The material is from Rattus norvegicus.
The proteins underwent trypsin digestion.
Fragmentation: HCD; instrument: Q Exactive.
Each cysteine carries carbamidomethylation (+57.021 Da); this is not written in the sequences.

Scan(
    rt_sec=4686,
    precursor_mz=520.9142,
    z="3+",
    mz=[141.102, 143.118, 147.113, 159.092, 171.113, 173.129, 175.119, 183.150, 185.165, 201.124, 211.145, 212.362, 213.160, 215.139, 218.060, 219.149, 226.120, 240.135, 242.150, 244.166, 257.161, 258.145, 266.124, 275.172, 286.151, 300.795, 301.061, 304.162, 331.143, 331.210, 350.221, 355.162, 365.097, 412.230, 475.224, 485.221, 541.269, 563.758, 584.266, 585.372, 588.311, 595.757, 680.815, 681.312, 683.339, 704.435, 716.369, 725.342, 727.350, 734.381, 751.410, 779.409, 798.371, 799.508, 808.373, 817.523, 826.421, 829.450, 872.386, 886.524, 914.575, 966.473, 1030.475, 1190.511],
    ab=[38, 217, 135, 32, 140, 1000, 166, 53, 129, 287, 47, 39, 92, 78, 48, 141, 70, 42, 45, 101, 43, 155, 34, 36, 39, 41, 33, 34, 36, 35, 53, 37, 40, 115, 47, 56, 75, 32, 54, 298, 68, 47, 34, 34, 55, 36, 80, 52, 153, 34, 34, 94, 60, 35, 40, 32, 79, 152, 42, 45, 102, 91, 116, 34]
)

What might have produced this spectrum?
SLGLCGM(ox)VWEHQK (confidence 0.99)

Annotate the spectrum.
a2: 173.13
b2: 201.12
internal-LG-28: 143.12
b3: 258.15
y5: 727.35
internal-LG: 171.11
y1: 147.11
y8: 1030.48
y3: 412.23
y8-64: 966.47
y6: 826.42
y4: 541.27
internal-CG: 218.06
y9^2: 595.76
y2-18: 257.16
b3-18: 240.14
internal-CGM(ox): 365.10
y2: 275.17
internal-GLC: 331.14
y11^2 iso1: 681.31
internal-HQ: 266.12
y9: 1190.51
y11^2: 680.82
y9-64^2: 563.76
imm W: 159.09
Looks chimeric with: IVLQIDNAR, 2+, precursor 521.31. Ions: y1 175.12, b2 213.16, y4 475.22, y5 588.31, y6 716.37, y7 829.45